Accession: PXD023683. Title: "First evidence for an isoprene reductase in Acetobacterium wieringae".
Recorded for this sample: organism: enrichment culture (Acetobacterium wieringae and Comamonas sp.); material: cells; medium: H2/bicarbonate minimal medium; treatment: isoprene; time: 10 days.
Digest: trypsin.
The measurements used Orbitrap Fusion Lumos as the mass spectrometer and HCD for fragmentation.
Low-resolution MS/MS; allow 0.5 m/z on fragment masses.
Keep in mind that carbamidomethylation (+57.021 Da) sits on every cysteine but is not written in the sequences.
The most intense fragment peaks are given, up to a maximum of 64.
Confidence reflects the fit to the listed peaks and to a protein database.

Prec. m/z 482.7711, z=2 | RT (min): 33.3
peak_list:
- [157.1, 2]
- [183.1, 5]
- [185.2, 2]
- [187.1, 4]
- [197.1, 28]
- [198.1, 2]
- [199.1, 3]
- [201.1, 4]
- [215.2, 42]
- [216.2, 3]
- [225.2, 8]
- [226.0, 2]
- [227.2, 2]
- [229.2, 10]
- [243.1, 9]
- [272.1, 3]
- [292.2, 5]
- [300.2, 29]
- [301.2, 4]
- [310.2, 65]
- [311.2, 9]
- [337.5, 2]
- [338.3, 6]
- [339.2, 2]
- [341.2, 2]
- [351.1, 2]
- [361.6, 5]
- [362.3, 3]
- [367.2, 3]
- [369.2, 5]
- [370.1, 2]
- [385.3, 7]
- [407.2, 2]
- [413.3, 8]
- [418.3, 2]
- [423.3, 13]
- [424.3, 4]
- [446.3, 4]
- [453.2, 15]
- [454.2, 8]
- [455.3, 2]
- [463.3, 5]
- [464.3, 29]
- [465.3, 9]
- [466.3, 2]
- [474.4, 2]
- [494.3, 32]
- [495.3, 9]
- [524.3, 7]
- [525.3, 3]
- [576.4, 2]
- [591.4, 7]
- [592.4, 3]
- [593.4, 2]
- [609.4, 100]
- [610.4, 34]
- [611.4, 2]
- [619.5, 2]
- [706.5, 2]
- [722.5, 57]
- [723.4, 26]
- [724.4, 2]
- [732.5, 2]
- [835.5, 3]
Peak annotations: 310.2: y2 +YK, 423.3: y3 +I, 494.3: y4 +A, 609.4: y5 +D, 722.5: y6 +I, 835.5: y7 +L, 418.3: y7^2, 243.1: b2 +EL, 292.2: y2-H2O, 591.4: y5-H2O, 225.2: b2-H2O, 338.3: b3-H2O, 453.2: b4-H2O, 524.3: b5-H2O, 215.2: a2, 424.3: y3 M+1, 495.3: y4 M+1, 525.3: b5-H2O M+1, 610.4: y5 M+1, 723.4: y6 M+1
Possible sequences: {"ELIDAIYK": "99%"}
Formula: C45H73N9O14 | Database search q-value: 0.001